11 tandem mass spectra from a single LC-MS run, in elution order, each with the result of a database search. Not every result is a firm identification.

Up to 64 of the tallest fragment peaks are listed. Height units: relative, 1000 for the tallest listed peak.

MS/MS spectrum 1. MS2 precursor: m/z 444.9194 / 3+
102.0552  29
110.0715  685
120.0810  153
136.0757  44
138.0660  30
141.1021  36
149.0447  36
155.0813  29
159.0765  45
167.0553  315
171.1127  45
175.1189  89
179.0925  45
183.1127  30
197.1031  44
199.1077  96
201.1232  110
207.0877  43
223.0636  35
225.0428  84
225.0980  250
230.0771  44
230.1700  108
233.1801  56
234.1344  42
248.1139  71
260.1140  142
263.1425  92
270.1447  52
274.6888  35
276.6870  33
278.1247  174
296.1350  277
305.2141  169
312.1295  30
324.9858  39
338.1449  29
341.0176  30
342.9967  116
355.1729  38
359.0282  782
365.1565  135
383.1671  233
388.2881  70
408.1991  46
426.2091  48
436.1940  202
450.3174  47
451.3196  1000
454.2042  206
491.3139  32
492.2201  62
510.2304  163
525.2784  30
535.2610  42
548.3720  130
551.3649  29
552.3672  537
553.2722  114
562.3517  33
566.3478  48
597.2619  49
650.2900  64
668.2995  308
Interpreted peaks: 110.07 imm(H) | 159.08 b2 | 171.11 int AV | 197.10 int SH-CO | 207.09 int SH-H2O | 225.10 int SH | 276.69 y2++ | 278.12 b3-H2O | 296.14 b3 | 305.21 whole tag | 312.13 int SHS | 355.17 a4 | 365.16 b4-H2O | 383.17 b4 | 426.21 a5 | 436.19 b5-H2O | 451.32 y1 | 454.20 b5 | 525.28 a6 | 535.26 b6-H2O | 552.37 y2 | 553.27 b6 | 650.29 b7-H2O | 668.30 b7
Proposed peptide: ASHSAVDITK(tmtpro)
How sure: confident, 99%
Next best: none found
Elemental formula: C51[13C]7H98N14[15N]2O19
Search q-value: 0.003
Protein's organism: Homo sapiens
Residues whose order the peaks leave open: A1-S2

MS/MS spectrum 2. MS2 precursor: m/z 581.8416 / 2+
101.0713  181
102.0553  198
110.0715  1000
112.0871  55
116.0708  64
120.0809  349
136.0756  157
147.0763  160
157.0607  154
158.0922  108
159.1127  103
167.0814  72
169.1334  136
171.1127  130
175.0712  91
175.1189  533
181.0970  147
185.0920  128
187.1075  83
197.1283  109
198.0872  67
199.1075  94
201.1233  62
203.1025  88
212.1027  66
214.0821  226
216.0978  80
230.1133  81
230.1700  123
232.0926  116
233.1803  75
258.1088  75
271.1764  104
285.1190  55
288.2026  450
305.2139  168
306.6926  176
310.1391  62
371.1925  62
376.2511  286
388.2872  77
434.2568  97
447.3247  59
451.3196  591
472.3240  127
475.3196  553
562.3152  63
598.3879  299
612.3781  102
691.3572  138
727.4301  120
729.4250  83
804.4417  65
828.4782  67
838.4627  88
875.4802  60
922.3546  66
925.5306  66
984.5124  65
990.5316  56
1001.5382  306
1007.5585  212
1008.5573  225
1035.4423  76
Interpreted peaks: 101.07 imm(Q) | 102.06 imm(E) | 112.09 imm(R-NH3) | 158.09 y1-NH3 | 175.12 y1 | 271.18 y2-NH3 | 288.20 y2 | 305.21 whole tag | 434.26 b1 | 472.32 y4 | 562.32 b2 | 691.36 b3 | 729.43 y6 | 804.44 b4 | 875.48 b5
Proposed peptide: (tmtpro)-EQELALR
How sure: fairly confident, 95%
Next best: (tmtpro)-EQEIALR - doubtful, 5%
These differ only by I and L, which have the same mass.
Elemental formula: C44[13C]7H88N12[15N]2O16
Residues whose order the peaks leave open: none

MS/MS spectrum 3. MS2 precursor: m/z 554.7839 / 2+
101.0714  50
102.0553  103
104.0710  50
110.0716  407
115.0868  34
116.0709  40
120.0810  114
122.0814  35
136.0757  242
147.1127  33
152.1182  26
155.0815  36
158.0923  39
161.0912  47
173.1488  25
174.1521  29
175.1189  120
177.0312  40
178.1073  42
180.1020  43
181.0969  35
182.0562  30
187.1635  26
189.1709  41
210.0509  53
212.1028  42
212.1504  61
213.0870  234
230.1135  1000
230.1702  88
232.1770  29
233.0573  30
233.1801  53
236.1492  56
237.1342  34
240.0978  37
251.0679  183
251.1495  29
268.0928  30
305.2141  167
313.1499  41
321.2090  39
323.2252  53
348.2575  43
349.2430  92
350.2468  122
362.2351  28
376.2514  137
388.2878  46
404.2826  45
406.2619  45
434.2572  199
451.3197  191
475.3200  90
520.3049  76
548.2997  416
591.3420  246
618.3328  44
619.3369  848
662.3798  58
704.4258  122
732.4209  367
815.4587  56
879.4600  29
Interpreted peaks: 102.06 imm(E) | 212.10 y2-H2O | 213.09 y2-NH3 | 230.11 y2 | 305.21 whole tag | 313.15 y3-CH4SO | 406.26 a1 | 434.26 b1 | 520.30 a2 | 548.30 b2 | 591.34 a3 | 619.34 b3 | 704.43 a4 | 732.42 b4 | 815.46 b5-CH4SO | 879.46 b5
Proposed peptide: (tmtpro)-ENALM(ox)PN
How sure: fairly confident, 95%
Next best: none found
Elemental formula: C40[13C]7H78N10[15N]2O16S
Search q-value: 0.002
Protein's organism: Homo sapiens
Residues whose order the peaks leave open: P6-N7

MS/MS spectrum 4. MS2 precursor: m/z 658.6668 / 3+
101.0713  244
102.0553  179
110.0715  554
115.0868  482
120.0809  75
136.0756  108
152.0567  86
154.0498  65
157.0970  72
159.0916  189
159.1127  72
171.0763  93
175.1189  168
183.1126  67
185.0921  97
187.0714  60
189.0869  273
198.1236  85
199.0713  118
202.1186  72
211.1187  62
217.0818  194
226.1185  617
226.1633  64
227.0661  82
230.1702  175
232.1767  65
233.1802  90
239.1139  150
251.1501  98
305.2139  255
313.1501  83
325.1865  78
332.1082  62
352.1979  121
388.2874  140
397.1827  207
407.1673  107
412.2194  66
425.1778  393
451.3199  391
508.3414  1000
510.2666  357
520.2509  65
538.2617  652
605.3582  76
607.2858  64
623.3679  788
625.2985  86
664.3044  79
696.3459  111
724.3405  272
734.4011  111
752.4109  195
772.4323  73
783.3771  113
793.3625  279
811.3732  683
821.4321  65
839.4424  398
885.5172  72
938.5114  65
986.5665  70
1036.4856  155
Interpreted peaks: 101.07 imm(Q) | 102.06 imm(E) | 110.07 imm(H) | 157.10 int SP-CO | 159.09 imm(W) | 185.09 int SP | 187.07 b2 | 189.09 int SE-CO | 198.12 int PQ-CO | 199.07 int SE-H2O | 211.12 int TH-CO | 217.08 int SE | 226.12 int PQ | 226.16 y1++ | 239.11 int TH | 251.15 int HL | 305.21 whole tag | 313.15 int SPQ | 325.19 int PQV | 332.11 int SED | 352.20 int THL | 397.18 b7-H2O++ | 407.17 b4-H2O | 412.22 int SPQV | 425.18 b4 | 451.32 y1 | 508.34 y2 | 510.27 a5 | 520.25 b5-H2O | 538.26 b5 | 605.36 y3-H2O | 623.37 y3 | 696.35 a6 | 724.34 b6 | 734.40 y4-H2O | 752.41 y4 | 783.38 a7 | 793.36 b7-H2O | 811.37 b7 | 821.43 y5-H2O | 839.44 y5 | 938.51 y6 | 1036.49 b9
Proposed peptide: GETHLWSPQVSEDGK(tmtpro)
How sure: confident, 99%
Next best: none found
Elemental formula: C80[13C]7H133N21[15N]2O29
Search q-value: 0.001
Protein's organism: Homo sapiens
Residues whose order the peaks leave open: G1-E2, T3-H4, P8-Q9

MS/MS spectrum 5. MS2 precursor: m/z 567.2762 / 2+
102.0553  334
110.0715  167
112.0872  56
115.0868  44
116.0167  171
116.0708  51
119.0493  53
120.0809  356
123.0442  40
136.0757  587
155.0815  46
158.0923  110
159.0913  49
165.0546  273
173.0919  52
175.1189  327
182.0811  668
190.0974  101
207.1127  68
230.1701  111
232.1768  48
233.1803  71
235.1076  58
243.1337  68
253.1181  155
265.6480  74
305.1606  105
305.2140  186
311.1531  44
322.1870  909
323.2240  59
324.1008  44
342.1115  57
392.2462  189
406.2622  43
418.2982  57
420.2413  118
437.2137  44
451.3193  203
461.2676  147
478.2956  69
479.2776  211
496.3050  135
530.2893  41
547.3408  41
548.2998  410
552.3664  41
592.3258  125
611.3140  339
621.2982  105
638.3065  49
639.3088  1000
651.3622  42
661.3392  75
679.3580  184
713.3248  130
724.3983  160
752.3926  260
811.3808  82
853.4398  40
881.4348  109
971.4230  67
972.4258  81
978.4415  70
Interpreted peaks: 102.06 imm(E) | 136.08 imm(Y) | 182.08 y1 | 305.21 whole tag | 324.10 y2-H2O | 342.11 y2 | 406.26 b1 | 592.33 b3 | 651.36 a4 | 679.36 b4
Proposed peptide: (tmtpro)-TGESLC(cam)Y
How sure: leaning, 70%
Next best: something else - doubtful, 30%

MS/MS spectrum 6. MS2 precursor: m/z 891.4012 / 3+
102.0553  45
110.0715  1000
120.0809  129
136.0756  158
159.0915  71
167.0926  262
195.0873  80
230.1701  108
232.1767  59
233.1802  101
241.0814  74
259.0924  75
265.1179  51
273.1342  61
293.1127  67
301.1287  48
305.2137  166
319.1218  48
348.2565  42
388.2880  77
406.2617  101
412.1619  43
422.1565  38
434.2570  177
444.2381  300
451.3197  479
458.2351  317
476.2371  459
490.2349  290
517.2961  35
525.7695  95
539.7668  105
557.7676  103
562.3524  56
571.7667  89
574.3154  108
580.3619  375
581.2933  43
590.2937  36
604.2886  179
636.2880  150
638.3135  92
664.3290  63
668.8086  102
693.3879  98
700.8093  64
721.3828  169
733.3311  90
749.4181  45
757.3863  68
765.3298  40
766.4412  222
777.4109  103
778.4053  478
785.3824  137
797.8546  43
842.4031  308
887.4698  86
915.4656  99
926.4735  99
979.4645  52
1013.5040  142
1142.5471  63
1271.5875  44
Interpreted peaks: 102.06 imm(E) | 110.07 imm(H) | 120.08 imm(F) | 136.08 imm(Y) | 159.09 imm(W) | 167.09 int GH-CO | 195.09 int GH | 241.08 int EE-H2O | 259.09 int EE | 265.12 int YE-CO | 273.13 int HY-CO | 293.11 int YE | 301.13 int HY | 305.21 whole tag | 406.26 a1 | 422.16 int YEE | 434.26 b1 | 451.32 y1 | 490.23 b6++ | 517.30 b2-CH4SO | 562.35 y2-H2O | 571.77 b7++ | 574.32 b3-CH4SO | 580.36 y2 | 581.29 b2 | 636.29 b8++ | 638.31 b3 | 700.81 b9++ | 721.38 b4-CH4SO | 749.42 y3-NH3 | 757.39 a4 | 765.33 b10++ | 766.44 y3 | 778.41 b5-CH4SO | 785.38 b4 | 842.40 b5 | 915.47 b6-CH4SO | 926.47 y4 | 979.46 b6 | 1013.50 y5
Proposed peptide: (tmtpro)-EM(ox)GFGHYEEEESC(cam)WEK(tmtpro) isolated at M+1
How sure: confident, 99%
Next best: none found
Elemental formula: C104[13C]14H169N23[15N]4O39S2
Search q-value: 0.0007
Protein's organism: Homo sapiens
Residues whose order the peaks leave open: none

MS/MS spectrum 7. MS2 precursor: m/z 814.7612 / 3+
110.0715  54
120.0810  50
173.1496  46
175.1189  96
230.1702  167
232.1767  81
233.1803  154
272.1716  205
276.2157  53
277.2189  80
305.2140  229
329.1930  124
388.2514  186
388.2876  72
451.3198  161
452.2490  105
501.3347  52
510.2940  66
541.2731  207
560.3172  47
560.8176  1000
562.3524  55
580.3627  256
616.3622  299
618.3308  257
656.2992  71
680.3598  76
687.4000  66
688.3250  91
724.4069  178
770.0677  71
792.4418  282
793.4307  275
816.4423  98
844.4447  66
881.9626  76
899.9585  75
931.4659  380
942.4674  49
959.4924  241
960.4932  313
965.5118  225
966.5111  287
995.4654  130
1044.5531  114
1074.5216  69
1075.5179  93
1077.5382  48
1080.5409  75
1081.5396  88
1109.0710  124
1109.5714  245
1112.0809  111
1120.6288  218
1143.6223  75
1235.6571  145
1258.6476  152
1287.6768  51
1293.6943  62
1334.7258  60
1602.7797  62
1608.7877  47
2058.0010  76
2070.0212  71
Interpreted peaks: 305.21 whole tag | 329.19 int TAR | 451.32 y1 | 452.25 b1 | 501.33 b2-CH4SO | 510.29 y6++ | 560.82 y7++ | 562.35 y2-H2O | 580.36 y2 | 616.36 b3-CH4SO | 618.33 y8++ | 680.36 b3 | 687.40 b4-CH4SO | 724.41 y10++ | 792.44 y4 | 793.43 precursor-CH4SO+++ | 816.44 b5-CH4SO | 881.96 y13++ | 931.47 b6-CH4SO | 995.47 b6 | 1044.55 b7-CH4SO | 1120.63 y7 | 1143.62 b8-CH4SO | 1235.66 y8 | 1258.65 b9-CH4SO | 1334.73 y9
Proposed peptide: (tmtpro)-M(ox)LDAEDIVN(deam)TARPDEK(tmtpro)
How sure: confident, 99%
Next best: none found
Elemental formula: C91[13C]14H174N22[15N]4O37S
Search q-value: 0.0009
Protein's organism: Homo sapiens
Residues whose order the peaks leave open: L2-D3, A4-D6, A11-R12, P13-D14

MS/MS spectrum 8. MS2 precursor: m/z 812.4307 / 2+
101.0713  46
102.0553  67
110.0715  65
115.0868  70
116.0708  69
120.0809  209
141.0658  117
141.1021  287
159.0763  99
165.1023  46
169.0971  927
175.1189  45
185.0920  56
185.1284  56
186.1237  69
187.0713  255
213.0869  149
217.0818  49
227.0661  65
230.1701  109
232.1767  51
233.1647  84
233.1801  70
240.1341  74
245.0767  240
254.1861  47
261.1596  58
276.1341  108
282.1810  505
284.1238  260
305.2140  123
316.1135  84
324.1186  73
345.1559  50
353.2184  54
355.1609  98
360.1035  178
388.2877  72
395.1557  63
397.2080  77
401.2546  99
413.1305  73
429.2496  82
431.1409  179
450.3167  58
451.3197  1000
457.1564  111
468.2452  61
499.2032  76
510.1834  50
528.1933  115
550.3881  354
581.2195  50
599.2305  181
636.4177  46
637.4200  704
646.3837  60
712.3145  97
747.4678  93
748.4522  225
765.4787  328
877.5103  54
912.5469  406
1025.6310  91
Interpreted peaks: 101.07 imm(Q) | 102.06 imm(E) | 120.08 imm(F) | 141.10 int PA-CO | 159.08 a2 | 169.10 int PA | 185.09 int DP-CO | 185.13 int AL | 187.07 b2 | 213.09 int DP | 217.08 int DE-CO | 227.07 int DE-H2O | 233.16 int LF-CO | 245.08 int DE | 261.16 int LF | 276.13 int FQ | 282.18 int PAL | 284.12 int DPA | 305.21 whole tag | 316.11 b3 | 360.10 int DED | 397.21 int DPAL | 413.13 b4-H2O | 429.25 int PALF | 431.14 b4 | 451.32 y1 | 457.16 int DEDP | 510.18 b5-H2O | 528.19 b5 | 550.39 y2 | 581.22 b6-H2O | 599.23 b6 | 637.42 y3 | 712.31 b7 | 747.47 y4-H2O | 748.45 y4-NH3 | 765.48 y4 | 912.55 y5 | 1025.63 y6
Proposed peptide: ADEDPALFQSVK(tmtpro)
How sure: confident, 99%
Next best: none found
Elemental formula: C66[13C]7H115N15[15N]2O24
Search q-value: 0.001
Protein's organism: Homo sapiens
Residues whose order the peaks leave open: A1-D2

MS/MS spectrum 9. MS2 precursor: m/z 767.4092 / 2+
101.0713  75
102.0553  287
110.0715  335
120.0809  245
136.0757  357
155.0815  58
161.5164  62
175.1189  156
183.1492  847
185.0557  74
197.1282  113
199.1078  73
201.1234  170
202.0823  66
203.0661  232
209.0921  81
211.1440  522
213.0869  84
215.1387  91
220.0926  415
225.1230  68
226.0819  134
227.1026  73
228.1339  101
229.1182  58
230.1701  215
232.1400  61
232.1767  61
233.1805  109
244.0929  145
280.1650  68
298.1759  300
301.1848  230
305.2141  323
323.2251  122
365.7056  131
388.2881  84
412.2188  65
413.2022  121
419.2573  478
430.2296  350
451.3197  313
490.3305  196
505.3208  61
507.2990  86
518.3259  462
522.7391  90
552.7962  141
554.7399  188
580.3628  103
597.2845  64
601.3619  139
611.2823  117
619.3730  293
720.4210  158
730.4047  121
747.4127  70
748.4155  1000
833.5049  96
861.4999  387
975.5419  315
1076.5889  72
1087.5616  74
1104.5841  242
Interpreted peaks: 102.06 imm(E) | 202.08 y2-H2O | 203.07 y2-NH3 | 220.09 y2 | 280.17 int PLS-H2O | 298.18 int PLS | 305.21 whole tag | 412.22 y4-H2O | 413.20 y4-NH3 | 419.26 b1 | 430.23 y4 | 490.33 a2 | 518.33 b2 | 601.36 b3-H2O | 619.37 b3 | 720.42 a4 | 730.40 b4-H2O | 748.42 b4 | 833.50 a5 | 861.50 b5 | 975.54 b6 | 1076.59 a7 | 1087.56 b7-NH3 | 1104.58 b7
Proposed peptide: (tmtpro)-NVTELNEPLSN
How sure: confident, 99%
Next best: none found
Elemental formula: C59[13C]7H109N15[15N]2O24
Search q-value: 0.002
Protein's organism: Homo sapiens
Residues whose order the peaks leave open: P8-L9, S10-N11

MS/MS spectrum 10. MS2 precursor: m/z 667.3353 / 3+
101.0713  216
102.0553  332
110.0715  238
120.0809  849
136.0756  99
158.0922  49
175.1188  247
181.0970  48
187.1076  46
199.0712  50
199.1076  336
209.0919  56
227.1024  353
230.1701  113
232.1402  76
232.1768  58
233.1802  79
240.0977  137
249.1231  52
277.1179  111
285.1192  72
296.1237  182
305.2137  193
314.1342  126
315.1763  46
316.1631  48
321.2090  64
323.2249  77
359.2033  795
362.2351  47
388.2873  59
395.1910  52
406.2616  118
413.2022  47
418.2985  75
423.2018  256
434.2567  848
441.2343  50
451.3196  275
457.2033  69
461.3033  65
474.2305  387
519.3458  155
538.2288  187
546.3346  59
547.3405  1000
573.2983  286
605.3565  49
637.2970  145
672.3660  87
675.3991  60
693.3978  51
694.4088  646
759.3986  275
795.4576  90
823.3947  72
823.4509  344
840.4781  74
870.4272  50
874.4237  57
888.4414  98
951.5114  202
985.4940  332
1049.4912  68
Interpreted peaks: 101.07 imm(Q) | 102.06 imm(E) | 120.08 imm(F) | 158.09 y1-NH3 | 175.12 y1 | 187.11 int SV | 199.11 int PE-CO | 209.09 int PE-H2O | 227.10 int PE | 249.12 int FE-CO | 277.12 int FE | 296.12 int PES-H2O | 305.21 whole tag | 314.13 int PES | 359.20 y3-CH4SO | 406.26 a1 | 413.20 int PESV | 423.20 y3 | 434.26 b1 | 474.23 y4-CH4SO | 519.35 a2 | 538.23 y4 | 547.34 b2 | 573.30 y5-CH4SO | 637.30 y5 | 672.37 y6-CH4SO | 694.41 b3 | 759.40 y7-CH4SO | 795.46 a4 | 823.39 y7 | 823.45 b4 | 888.44 y8-CH4SO | 951.51 b5 | 985.49 y9-CH4SO | 1049.49 y9
Proposed peptide: (tmtpro)-EIFEQPESVVN(deam)TM(ox)R
How sure: confident, 99%
Next best: none found
Elemental formula: C80[13C]7H139N19[15N]2O30S
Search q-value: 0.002
Protein's organism: Homo sapiens
Residues whose order the peaks leave open: P6-E7, S8-V9, T12-M13

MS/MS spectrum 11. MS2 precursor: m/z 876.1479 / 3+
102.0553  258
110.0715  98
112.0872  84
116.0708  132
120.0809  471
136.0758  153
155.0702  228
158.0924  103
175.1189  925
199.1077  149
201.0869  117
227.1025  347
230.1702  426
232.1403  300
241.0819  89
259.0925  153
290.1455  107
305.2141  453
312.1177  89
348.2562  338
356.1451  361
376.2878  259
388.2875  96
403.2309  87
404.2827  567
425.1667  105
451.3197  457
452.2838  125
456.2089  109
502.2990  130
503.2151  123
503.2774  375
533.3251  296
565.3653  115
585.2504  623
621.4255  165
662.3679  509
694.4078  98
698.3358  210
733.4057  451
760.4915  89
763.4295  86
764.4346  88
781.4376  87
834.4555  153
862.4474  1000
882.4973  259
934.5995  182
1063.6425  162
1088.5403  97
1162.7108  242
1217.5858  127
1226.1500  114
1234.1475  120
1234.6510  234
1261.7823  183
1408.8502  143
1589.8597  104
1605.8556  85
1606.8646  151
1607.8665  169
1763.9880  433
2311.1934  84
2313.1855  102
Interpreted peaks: 102.06 imm(E) | 112.09 imm(R-NH3) | 120.08 imm(F) | 158.09 y1-NH3 | 175.12 y1 | 199.11 int EP-CO | 201.09 int EA | 227.10 int EP | 241.08 int EE-H2O | 259.09 int EE | 290.15 y2 | 305.21 whole tag | 356.15 int EPE | 376.29 a1 | 403.23 y3 | 404.28 b1 | 502.30 y4 | 503.22 int PEEF | 533.33 b2 | 662.37 b3 | 733.41 b4 | 760.49 int VVEK(tmtpro) | 834.46 a5 | 862.45 b5 | 882.50 y12++ | 934.60 y5 | 1063.64 y6 | 1088.54 b7 | 1162.71 y7 | 1217.59 b8 | 1226.15 b16++ | 1261.78 y8 | 1408.85 y9 | 1763.99 y12
Proposed peptide: (tmtpro)-VEEAEPEEFVVEK(tmtpro)VLDR isolated at M+1
How sure: confident, 99%
Next best: none found
Elemental formula: C105[13C]14H191N23[15N]4O38
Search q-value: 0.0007
Protein's organism: Homo sapiens
Residues whose order the peaks leave open: P6-E7

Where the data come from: This sample is of Homo sapiens origin. Proteins were proteolysed with trypsin. Spectra from Q Exactive, fragmentation method HCD.